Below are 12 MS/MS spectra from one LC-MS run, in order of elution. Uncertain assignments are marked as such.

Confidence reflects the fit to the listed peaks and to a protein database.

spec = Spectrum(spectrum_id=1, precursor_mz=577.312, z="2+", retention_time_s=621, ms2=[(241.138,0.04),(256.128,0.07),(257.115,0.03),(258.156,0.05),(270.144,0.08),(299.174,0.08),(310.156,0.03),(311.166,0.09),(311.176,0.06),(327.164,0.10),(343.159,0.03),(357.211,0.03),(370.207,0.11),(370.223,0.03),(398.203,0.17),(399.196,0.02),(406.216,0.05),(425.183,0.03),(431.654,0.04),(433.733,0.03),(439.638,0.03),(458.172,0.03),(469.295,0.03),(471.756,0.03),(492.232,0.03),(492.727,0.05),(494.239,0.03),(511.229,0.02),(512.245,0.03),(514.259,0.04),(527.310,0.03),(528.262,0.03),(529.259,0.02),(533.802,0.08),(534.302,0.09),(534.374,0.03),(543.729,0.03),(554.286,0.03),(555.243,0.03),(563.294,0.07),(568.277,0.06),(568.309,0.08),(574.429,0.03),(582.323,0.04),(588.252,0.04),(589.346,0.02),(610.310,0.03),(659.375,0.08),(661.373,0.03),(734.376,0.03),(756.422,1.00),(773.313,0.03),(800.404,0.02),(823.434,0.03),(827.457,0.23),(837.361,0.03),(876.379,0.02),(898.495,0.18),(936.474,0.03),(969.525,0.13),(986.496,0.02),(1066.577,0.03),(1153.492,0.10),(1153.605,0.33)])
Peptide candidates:
- SPAAAPAVDQVK: 0.99
Modified residues: none; Cleavages seen: 6 of 11; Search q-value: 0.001; Cleavage: one end was not made by the enzyme
Explained peaks: b3 (256.128); b4 (327.164); internal VDQ (343.159); y3-NH3 (357.211); y7-NH3++ (370.207); b5 (398.203); y11++ (533.802); y11++ isotope (534.302); prec-H2O++ (568.309); y6 (659.375); y7 (756.422); y8 (827.457); y9 (898.495); y10 (969.525); y11 (1066.577)

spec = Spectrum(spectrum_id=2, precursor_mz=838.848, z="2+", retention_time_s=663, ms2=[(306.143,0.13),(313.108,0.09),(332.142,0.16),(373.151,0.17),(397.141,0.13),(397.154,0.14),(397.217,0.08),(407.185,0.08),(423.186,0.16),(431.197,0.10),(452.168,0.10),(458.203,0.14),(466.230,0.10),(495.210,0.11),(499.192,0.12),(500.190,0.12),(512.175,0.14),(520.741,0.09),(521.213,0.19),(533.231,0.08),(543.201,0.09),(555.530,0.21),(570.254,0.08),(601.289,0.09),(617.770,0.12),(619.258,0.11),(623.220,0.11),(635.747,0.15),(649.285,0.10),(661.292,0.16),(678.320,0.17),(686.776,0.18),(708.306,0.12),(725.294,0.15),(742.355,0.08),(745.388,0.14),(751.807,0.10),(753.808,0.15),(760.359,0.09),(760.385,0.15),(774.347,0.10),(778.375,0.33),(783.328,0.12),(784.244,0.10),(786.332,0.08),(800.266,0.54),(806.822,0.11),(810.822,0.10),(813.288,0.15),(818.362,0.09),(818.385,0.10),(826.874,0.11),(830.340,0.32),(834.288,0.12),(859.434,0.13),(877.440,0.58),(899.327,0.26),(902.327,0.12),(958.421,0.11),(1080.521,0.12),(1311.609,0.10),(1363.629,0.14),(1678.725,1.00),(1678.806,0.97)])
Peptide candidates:
- STAYAGQVVC(triox)QDAC(cam)R: 0.40
Explained peaks: internal AYA (306.143); b4 (423.186); y4 (521.213); b6-H2O (533.231); y11-NH3++ (619.258); b7-H2O (661.292); b8-H2O (760.359); b8 (778.375); y14-H2O++ (786.332); y6 (800.266); prec-NH3++ (830.340); b9-H2O (859.434); b9 (877.440); y7 (899.327)

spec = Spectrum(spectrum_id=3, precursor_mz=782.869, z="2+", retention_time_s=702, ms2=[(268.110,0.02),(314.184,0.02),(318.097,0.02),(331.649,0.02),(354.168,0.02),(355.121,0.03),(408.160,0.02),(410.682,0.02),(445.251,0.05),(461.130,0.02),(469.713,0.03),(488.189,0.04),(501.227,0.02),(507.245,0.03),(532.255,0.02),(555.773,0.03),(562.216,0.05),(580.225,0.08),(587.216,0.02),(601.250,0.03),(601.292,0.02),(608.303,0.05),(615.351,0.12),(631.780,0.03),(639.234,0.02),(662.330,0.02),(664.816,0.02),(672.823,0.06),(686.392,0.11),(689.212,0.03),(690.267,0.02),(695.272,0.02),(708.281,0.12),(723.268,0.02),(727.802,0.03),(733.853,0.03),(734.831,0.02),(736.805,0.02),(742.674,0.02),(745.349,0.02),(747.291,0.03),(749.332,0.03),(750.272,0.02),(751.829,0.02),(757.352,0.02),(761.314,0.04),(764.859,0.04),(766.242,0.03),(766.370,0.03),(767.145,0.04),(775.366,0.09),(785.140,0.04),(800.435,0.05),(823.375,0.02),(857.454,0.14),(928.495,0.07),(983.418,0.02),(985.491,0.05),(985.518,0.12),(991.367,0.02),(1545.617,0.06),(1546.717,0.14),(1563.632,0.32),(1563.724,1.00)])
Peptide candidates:
- GYEETGAGNAGLNVGR: 0.99
Modified residues: none; Cleavages seen: 9 of 15; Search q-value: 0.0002; Cleavage: one end was not made by the enzyme
Explained peaks: y3-NH3 (314.184); y4 (445.251); b5-H2O (562.216); b5 (580.225); y13++ (608.303); y6 (615.351); y14++ (672.823); y7 (686.392); b7-H2O (690.267); b7 (708.281); y15-H2O++ (745.349); b8-H2O (747.291); y8 (800.435); y9 (857.454); y10 (928.495); y11 (985.518)

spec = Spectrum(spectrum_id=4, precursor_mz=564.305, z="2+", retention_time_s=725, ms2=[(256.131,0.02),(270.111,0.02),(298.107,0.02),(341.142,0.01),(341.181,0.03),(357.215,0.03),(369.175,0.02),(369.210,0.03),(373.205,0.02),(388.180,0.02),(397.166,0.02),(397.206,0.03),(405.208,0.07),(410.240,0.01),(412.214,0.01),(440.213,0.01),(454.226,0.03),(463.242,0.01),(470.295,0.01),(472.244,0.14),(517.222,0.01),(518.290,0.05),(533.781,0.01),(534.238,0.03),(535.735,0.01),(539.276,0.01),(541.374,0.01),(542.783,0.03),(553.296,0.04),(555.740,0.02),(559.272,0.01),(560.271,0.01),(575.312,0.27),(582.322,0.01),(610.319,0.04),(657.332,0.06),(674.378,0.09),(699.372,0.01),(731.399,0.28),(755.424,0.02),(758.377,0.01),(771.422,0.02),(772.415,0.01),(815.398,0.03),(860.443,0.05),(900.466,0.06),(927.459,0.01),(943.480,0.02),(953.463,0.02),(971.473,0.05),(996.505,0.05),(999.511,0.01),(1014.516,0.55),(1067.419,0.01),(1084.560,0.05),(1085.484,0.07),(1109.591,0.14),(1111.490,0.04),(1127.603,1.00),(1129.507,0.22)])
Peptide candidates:
- IAT(-h2o)EGVGITER: 0.90
Modified residues: dehydration on T3; Cleavages seen: 8 of 10; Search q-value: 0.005
Explained peaks: internal AT(-h2o)EG (341.142); internal T(-h2o)EGV (369.175); a4 (369.210); y3-NH3 (388.180); b4 (397.206); y3 (405.208); b5 (454.226); y9-H2O++ (463.242); y9++ (472.244); y4 (518.290); b6 (553.296); y5 (575.312); a7 (582.322); b7 (610.319); y6 (674.378); y7 (731.399); y8 (860.443); y9 (943.480); y10-H2O (996.505); y10 (1014.516); prec (1127.603)

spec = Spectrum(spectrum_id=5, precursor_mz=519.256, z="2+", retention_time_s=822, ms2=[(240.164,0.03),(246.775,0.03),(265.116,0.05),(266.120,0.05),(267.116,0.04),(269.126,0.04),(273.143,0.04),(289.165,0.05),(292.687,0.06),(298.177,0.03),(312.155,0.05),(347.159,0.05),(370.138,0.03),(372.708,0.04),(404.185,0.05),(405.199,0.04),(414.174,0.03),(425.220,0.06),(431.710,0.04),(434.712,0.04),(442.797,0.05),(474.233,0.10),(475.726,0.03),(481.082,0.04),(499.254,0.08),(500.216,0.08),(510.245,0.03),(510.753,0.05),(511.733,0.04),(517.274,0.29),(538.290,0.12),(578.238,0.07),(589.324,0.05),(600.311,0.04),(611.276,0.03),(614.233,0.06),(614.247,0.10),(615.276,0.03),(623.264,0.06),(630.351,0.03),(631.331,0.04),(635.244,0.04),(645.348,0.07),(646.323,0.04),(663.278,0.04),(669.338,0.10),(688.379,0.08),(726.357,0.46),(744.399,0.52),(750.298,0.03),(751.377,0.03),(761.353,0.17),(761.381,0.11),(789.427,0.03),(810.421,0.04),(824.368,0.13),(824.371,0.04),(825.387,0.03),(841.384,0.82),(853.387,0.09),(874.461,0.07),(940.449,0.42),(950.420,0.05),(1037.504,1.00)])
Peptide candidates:
- PVDGMYSIR: 0.99
Modified residues: none; Cleavages seen: 6 of 8; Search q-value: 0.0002
Explained peaks: b3 (312.155); b5 (500.216); prec-H2O++ (510.245); y4 (538.290); b6 (663.278); y5 (669.338); y6 (726.357); y7 (841.384); y8 (940.449); prec (1037.504)

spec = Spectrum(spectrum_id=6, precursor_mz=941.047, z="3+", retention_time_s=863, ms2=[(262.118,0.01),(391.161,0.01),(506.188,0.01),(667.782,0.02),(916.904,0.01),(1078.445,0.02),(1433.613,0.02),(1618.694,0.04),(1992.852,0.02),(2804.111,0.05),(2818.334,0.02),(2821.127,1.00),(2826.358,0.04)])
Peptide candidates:
- FNEDC(cam)YC(cam)TIGQVGNTQHMN(deam)EMSGK: 0.40
- FNEDC(cam)YC(cam)TIGQVGN(deam)TQHMNEMSGK: 0.40
Explained peaks under the best match: b2 (262.118); b3 (391.161); b4 (506.188); y12++ (667.782); y13 (1433.613); y15 (1618.694); y18 (1992.852); prec (2821.127)

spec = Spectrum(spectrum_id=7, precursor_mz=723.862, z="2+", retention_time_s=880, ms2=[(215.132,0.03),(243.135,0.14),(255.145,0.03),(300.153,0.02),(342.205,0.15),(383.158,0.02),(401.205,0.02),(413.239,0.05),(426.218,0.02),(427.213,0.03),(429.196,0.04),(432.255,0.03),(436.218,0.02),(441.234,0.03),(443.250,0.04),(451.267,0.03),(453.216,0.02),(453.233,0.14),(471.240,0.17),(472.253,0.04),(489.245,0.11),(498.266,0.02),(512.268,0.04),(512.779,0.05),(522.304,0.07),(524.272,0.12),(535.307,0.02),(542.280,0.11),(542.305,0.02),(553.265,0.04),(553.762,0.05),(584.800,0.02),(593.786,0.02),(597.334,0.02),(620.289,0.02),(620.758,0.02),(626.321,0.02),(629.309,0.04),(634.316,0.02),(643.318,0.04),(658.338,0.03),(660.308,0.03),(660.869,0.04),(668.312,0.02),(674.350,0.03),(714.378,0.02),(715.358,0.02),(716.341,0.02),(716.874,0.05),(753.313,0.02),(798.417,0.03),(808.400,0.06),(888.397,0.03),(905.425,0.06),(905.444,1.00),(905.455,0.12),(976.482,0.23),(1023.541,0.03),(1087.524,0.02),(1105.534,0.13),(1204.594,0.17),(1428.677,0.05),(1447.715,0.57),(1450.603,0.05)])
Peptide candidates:
- EIVEAPNGDAYIR: 0.99
Modified residues: none; Cleavages seen: 7 of 12; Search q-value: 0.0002; Cleavage: one end was not made by the enzyme
Explained peaks: b2 (243.135); b3 (342.205); internal IVEA (413.239); a4 (443.250); y3 (451.267); y8++ (453.233); b4 (471.240); y4 (522.304); b5-H2O (524.272); b5 (542.280); y10++ (553.265); y10++ isotope (553.762); y11-H2O++ (593.786); prec-NH3++ (715.358); y7 (808.400); y8 (905.444); y9 (976.482); y10-H2O (1087.524); y10 (1105.534); y11 (1204.594)

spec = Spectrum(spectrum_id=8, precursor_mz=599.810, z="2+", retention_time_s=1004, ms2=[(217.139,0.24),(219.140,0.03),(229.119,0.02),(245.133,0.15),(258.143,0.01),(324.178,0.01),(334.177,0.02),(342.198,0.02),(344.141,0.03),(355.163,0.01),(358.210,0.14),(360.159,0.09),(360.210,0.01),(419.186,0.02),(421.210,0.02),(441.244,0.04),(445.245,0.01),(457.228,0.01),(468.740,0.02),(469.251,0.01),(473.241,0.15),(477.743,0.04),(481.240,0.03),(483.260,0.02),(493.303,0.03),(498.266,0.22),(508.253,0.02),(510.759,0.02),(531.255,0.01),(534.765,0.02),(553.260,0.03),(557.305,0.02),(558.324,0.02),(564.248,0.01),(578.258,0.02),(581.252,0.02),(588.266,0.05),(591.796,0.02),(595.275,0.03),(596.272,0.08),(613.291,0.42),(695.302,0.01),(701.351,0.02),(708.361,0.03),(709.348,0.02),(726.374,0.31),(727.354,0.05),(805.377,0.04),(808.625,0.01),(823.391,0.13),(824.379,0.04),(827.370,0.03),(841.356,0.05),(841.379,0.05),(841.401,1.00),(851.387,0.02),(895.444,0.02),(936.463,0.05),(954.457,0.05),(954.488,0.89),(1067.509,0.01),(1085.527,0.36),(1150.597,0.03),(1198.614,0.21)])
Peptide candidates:
- IMIDLDGT(-h2o)PNK: 0.90
Modified residues: dehydration on T8; Cleavages seen: 8 of 10; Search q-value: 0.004
Explained peaks: a2 (217.139); internal ID (229.119); b2 (245.133); internal IDL (342.198); internal DLD (344.141); b3 (358.210); internal MID (360.159); y8++ (421.210); y4 (441.244); a4 (445.245); internal IDLD (457.228); y9-H2O++ (468.740); b4 (473.241); y9++ (477.743); y5-NH3 (481.240); y5 (498.266); y6-H2O (595.275); y6-NH3 (596.272); y6 (613.291); b6 (701.351); y7-H2O (708.361); y7-NH3 (709.348); y7 (726.374); b8-H2O (823.391); y8-NH3 (824.379); b8 (841.401); y9-H2O (936.463); y9 (954.488); y10-H2O (1067.509); y10 (1085.527); prec (1198.614)

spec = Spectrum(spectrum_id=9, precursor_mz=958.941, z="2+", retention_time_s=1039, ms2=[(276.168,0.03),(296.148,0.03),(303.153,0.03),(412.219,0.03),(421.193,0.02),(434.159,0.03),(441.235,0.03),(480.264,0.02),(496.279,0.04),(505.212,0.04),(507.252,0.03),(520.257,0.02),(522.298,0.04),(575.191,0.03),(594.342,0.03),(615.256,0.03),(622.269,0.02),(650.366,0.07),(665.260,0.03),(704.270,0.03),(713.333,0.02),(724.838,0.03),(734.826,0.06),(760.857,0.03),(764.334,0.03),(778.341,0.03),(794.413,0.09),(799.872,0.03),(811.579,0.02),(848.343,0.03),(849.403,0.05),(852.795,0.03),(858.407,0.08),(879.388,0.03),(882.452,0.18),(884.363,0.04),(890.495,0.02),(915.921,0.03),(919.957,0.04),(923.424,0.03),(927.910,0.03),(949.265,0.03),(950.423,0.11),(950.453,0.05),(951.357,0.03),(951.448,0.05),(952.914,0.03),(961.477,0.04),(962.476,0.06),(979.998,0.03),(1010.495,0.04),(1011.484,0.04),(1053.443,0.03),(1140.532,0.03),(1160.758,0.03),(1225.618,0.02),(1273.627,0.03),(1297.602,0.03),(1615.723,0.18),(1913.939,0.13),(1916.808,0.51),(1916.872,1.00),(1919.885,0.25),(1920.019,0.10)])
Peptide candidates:
- AMVFGNTGEESGSGVAFTR: 0.99
Modified residues: none; Cleavages seen: 10 of 18; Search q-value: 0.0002; Cleavage: one end was not made by the enzyme
Explained peaks: y2 (276.168); y9++ (441.235); y6 (650.366); y15++ (734.826); b8 (778.341); y8 (794.413); y16-NH3++ (799.872); y17-NH3++ (849.403); y18++ (923.424); prec-NH3++ (950.423); y10 (1010.495); y13 (1297.602); y16 (1615.723); prec (1916.872)

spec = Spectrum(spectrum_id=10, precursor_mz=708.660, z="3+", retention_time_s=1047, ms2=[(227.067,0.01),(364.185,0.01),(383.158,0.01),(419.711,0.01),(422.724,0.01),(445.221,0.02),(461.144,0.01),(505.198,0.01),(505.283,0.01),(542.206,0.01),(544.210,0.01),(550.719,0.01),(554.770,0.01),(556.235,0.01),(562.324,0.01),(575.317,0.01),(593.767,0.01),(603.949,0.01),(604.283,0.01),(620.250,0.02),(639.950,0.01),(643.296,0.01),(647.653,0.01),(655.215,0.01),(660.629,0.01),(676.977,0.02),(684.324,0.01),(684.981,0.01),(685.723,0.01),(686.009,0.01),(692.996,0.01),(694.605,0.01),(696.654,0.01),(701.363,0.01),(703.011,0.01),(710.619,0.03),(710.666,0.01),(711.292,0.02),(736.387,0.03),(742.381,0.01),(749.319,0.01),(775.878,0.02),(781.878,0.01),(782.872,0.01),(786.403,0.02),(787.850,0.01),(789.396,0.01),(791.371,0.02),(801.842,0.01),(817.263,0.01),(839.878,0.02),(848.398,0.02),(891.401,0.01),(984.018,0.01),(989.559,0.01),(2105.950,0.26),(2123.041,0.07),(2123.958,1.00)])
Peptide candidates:
- AEDLDSLNDEIVSHGLSTGK, carrying an aluminium ion in place of three protons (+23.958 Da) at an undetermined site: 0.40
Explained peaks: y6 (562.324); y19+++ (684.981); y15-H2O++ (781.878); y8 (786.403); b15-NH3++ (801.842); y16-NH3++ (839.878); y16++ (848.398); prec (2123.958)

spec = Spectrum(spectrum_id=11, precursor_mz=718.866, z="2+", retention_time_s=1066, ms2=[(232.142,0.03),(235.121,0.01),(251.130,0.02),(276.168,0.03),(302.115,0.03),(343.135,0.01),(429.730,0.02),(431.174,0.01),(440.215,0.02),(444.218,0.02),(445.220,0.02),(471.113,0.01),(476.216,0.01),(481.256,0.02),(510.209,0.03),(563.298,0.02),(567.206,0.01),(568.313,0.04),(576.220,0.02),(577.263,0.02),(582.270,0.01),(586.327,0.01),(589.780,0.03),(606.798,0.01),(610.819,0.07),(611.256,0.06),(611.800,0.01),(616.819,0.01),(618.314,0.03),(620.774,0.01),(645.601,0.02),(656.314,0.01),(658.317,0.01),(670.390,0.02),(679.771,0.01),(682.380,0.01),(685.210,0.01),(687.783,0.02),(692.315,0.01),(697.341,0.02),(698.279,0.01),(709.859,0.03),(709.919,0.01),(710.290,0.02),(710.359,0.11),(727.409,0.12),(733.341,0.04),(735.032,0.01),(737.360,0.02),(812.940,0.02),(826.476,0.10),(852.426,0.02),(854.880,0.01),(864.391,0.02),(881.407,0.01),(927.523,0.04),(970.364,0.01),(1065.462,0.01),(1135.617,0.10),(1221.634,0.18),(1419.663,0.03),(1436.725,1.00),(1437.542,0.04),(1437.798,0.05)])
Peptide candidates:
- WDAHTVGILPDGR: 0.99
Modified residues: none; Cleavages seen: 7 of 12; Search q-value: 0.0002; Cleavage: one end was not made by the enzyme
Explained peaks: y2 (232.142); b2 (302.115); y4 (444.218); b4 (510.209); y11++ (568.313); b5 (611.256); y12-H2O++ (616.819); y6 (670.390); b6-H2O (692.315); prec-H2O++ (709.859); prec-NH3++ (710.359); y7 (727.409); y8 (826.476); y9 (927.523); y11 (1135.617); prec (1436.725)

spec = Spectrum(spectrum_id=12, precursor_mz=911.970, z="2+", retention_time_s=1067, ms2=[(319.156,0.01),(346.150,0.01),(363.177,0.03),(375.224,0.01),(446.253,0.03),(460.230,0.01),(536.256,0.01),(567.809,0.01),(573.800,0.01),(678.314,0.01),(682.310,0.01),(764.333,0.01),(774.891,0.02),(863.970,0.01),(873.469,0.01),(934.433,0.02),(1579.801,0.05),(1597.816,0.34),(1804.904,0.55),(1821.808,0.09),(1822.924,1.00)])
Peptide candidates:
- QPHPYASVAPISEAVEK: 0.90
Modified residues: none; Cleavages seen: 5 of 16; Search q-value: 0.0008; Cleavage: one end was not made by the enzyme
Explained peaks: b3-NH3 (346.150); b3 (363.177); y3 (375.224); y4 (446.253); b4 (460.230); b7-NH3 (764.333); b9-NH3 (934.433); y15-H2O (1579.801); y15 (1597.816); prec (1822.924)

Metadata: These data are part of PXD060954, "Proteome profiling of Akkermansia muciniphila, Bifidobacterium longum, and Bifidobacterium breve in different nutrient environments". organism=Akkermansia muciniphila ATCC BAA-835. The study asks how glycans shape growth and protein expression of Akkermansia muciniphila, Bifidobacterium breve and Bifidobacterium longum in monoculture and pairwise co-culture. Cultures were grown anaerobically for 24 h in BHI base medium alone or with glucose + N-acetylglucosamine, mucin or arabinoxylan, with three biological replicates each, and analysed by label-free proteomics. Experimental condition: strain: ATCC BAA-835; treatment: monoculture; medium: BHI base medium; material: cell pellet; time: 24 h. The peptides result from digestion with trypsin. Tandem mass spectra were obtained on timsTOF Pro.